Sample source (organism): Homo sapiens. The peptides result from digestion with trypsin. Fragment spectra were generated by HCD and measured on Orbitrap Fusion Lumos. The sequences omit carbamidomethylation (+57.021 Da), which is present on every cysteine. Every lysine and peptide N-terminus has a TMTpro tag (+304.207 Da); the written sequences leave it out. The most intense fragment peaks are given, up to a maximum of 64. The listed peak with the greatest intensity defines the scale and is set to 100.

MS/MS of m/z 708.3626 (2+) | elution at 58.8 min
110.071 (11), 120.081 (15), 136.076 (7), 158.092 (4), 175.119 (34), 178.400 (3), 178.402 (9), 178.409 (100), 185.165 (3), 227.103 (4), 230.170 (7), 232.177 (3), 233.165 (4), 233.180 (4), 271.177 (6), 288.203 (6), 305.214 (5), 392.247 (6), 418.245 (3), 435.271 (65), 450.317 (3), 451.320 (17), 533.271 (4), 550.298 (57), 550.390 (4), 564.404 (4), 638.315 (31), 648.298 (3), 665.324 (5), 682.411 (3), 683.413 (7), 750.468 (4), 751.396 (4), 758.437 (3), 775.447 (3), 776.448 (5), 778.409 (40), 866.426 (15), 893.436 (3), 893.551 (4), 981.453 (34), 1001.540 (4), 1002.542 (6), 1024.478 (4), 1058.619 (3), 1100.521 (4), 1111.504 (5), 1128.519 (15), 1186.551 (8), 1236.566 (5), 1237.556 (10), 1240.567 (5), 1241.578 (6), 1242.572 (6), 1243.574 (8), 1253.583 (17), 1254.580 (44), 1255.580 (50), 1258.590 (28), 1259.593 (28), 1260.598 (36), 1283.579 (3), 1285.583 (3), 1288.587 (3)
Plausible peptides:
1. SMDIDDFIR (0.99)
Theoretical neutral mass: 1414.7087 Da | Matched intensity: 43% | Bond coverage: 8 of 8 | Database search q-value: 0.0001 | Taxon: Homo sapiens | Precursor neutral mass: 1414.711 Da | Order not shown by the fragments: none
Peak labels:
- y1, 175.119
- y2, 288.203
- y3, 435.271
- y4, 550.298
- y5, 665.324
- y6, 778.409
- y7, 893.436
- y8, 1024.478
- b1, 392.247
- b3, 638.315
- b4, 751.396
- b5, 866.426
- b6, 981.453
- b7, 1128.519
- y1-17, 158.092
- y2-17, 271.177
- y3-17, 418.245
- y4-17, 533.271
- y5-17, 648.298
- a7, 1100.521
- immonium F, 120.081
- intact tag, 305.214